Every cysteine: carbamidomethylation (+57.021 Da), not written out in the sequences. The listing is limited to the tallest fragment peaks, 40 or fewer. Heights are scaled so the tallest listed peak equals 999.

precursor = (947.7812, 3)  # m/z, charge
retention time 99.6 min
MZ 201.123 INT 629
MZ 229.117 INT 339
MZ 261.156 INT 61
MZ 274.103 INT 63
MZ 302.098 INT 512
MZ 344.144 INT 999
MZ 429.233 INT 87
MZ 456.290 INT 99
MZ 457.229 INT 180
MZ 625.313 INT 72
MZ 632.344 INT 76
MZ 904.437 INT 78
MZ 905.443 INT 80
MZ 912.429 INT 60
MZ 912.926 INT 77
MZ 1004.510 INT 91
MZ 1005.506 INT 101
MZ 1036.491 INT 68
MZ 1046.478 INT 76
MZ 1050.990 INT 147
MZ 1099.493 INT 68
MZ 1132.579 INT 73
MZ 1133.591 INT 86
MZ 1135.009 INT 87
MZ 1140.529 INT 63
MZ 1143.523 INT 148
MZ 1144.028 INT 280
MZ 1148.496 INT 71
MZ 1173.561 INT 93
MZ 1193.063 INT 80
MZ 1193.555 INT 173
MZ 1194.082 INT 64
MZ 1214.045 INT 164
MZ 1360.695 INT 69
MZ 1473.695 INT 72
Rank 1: DIDLVSVFEGVGHWNHGDMTKEEVK 0.90
Mods: none; Molecular formula: C125H189N33O41S; Theoretical neutral mass: 2840.3439 Da; Precursor error: -7.8 ppm; Matched intensity: 64%; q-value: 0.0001; Taxon: Streptococcus mutans; Precursor neutral mass: 2840.322 Da
Ions assigned:
| m/z | ion |
|---|---|
| 1036.491 | y9 |
| 1173.561 | y10 |
| 1473.695 | y12 |
| 912.429 | y16++ |
| 1143.523 | y20++ |
| 1193.063 | y21++ |
| 229.117 | b2 |
| 344.144 | b3 |
| 457.229 | b4 |
| 1135.009 | y20-NH3++ |
| 625.313 | b6-H2O |
| 1046.478 | b19-NH3++ |
| 201.123 | a2 |
| 429.233 | a4 |
| 912.926 | y16++ isotope |
| 1144.028 | y20++ isotope |
| 1193.555 | y21++ isotope |

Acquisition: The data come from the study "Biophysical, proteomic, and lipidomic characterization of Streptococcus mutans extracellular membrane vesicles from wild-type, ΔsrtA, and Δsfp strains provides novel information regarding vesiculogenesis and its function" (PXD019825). The sample under study is from Streptococcus mutans serotype C. Conditions of this sample: material: cytoplasmic membrane; medium: Terleckyj defined medium; genotype: srtA deletion. Proteins were cut into peptides with trypsin. Which instrument? Q Exactive HF.